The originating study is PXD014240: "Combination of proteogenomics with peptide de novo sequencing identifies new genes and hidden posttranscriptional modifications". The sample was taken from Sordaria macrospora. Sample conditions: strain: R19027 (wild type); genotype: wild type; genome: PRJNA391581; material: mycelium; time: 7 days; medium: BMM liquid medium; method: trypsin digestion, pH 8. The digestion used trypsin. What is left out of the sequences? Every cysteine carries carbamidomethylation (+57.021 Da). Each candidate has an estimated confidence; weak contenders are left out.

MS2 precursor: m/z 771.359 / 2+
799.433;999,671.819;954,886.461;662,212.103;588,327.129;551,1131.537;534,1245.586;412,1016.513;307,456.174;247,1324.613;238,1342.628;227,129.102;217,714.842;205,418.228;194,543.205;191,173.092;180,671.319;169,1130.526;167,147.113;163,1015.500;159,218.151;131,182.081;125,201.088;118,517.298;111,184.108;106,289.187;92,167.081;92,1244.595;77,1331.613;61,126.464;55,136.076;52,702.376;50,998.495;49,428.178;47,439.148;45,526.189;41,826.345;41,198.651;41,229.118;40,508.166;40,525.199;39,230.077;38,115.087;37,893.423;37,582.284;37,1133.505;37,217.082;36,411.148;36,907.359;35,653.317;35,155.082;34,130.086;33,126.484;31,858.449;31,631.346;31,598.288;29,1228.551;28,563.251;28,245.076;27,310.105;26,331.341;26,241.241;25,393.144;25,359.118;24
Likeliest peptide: AEPNDESPANVEAAK (firm, 99%)
Modifications: none | Bond coverage: 13 of 14 | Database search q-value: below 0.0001 | Organism: Sordaria macrospora | Peptide ends: one end was not made by the enzyme | Order not fixed by the main ion series: A1-E2
Identified fragments: y8 (799.43), y9 (886.46), internal PND (327.13), internal EPND (456.17), y13-NH3 (1324.61), y1-H2O (129.10), y4 (418.23), internal PNDES (543.21), a2 (173.09), y13^2+ (671.32), y11 (1130.53), y1 (147.11), y10 (1015.50), y2 (218.15), b2 (201.09), y5 (517.30), y3 (289.19), y12 (1244.60), y7 (702.38), y10-NH3 (998.50), y1-NH3 (130.09), y6 (631.35), internal NDE (359.12)